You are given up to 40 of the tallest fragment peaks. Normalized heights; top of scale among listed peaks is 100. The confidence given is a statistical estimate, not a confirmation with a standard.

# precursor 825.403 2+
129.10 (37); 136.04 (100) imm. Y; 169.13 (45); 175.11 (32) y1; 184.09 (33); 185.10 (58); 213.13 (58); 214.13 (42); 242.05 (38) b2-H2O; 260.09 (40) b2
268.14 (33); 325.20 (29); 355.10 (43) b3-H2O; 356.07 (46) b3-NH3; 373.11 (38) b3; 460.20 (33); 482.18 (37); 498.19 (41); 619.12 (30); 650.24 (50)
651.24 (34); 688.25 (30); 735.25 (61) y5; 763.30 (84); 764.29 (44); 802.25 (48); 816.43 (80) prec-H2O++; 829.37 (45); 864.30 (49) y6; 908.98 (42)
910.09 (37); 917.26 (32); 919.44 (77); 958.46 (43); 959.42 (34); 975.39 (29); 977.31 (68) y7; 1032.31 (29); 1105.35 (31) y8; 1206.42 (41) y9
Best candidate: QMLATQLEYYFSR
Est. probability: 0.99
Chemical formula: C75H112N18O22S; Explained intensity: 37%; Cleavages seen: 8 of 12; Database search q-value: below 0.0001; Source protein: La-related protein Larp4B (Larp4B, Q9I7T7); Neutral mass: 1648.791 Da; Order not shown by the fragments: Q1-M2, Y9-S12

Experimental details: Organisms in this study: Drosophila melanogaster and Homo sapiens. Nuclear extracts, anti-FLAG agarose immunoprecipitation, S-Trap digestion with trypsin; nanoLC-MS/MS on C18 PepMap column, Orbitrap Fusion, positive mode top-speed DDA with ion-trap CID MS/MS, label free. Experimental condition: strain: S2. Enzymatic digestion was performed using trypsin. Which instrument? Orbitrap Fusion. Low-resolution MS/MS; allow 0.5 m/z on fragment masses.